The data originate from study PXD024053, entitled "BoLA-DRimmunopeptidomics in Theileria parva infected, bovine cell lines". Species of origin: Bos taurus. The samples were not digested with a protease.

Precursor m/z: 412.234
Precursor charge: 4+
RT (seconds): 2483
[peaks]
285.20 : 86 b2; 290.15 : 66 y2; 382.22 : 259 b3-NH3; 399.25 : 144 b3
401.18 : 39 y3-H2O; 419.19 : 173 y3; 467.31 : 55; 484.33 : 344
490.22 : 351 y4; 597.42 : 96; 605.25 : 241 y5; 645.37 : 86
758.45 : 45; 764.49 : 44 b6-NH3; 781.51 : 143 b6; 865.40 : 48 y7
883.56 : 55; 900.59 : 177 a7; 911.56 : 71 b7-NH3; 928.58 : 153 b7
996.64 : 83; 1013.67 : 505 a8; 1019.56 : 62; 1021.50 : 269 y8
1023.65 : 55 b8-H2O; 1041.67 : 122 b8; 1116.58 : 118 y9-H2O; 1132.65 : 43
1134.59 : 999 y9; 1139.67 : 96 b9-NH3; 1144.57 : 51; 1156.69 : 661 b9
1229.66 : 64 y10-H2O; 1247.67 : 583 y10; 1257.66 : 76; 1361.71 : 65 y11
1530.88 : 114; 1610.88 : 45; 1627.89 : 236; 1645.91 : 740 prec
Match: RKNILRFLDAERD
Certainty: almost certain
Next best: -
PTMs: none
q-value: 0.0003
From protein: CMP-N-acetylneuraminate-poly-alpha-2,8-sialyltransferase (ST8SIA4, Q6ZXC9)
Protein positions: 82-94
Observed mass: 1644.907 Da
Order taken from the database: R1-K2, R12-D13